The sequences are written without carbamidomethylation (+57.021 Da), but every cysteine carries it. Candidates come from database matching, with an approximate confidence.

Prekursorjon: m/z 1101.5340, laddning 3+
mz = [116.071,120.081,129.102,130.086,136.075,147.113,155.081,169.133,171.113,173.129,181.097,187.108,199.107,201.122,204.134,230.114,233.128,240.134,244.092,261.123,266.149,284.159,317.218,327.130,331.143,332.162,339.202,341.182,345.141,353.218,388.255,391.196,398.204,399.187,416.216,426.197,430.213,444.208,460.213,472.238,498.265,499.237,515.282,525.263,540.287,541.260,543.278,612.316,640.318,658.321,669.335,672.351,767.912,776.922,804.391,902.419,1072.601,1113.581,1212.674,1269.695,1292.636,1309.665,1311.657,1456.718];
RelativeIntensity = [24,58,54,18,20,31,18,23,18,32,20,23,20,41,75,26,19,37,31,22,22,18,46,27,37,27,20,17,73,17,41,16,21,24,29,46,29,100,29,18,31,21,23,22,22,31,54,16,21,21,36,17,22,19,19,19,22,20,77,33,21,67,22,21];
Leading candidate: VTGADVPTPYAQGLEEM(ox)AFPTESLIENHAAK
Chance of being right: 90%
Modifications: oxidation on M17 | Molecular formula: C145H224N36O50S | Monoisotopic mass: 3301.5813 Da | Intensity explained: 47% | Cleavages seen: 10 of 30 | Source protein: Pyruvate dehydrogenase E1 component subunit beta (ace-3, Q1K937) | Organism: Neurospora crassa | Observed mass: 3301.580 Da | Order not shown by the fragments: V1-T2, G3-D5, T8-E15, E16-A18, P20-I25, N27-A30
Identified fragments: 120.081 -> Imm-F, 129.102 -> y1-H2O, 130.086 -> y1-NH3, 136.075 -> Imm-Y, 147.113 -> y1, 173.129 -> a2, 201.122 -> b2, 230.114 -> int. TGA, 240.134 -> b3-H2O, 244.092 -> int. GAD, 345.141 -> int. TGAD, 426.197 -> b5-H2O, 444.208 -> b5, 460.213 -> int. PYAQ, 515.282 -> a6, 525.263 -> b6-H2O, 540.287 -> y5, 543.278 -> b6, 640.318 -> b7, 658.321 -> int. PTPYAQ, 669.335 -> y6, 902.419 -> y16^2+, 1292.636 -> y12-NH3, 1309.665 -> y12, 1456.718 -> y13

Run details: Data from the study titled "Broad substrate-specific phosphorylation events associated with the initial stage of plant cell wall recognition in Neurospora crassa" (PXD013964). In terms of species, the sample is from Neurospora crassa. The proteins had been digested by trypsin. Run on Q Exactive.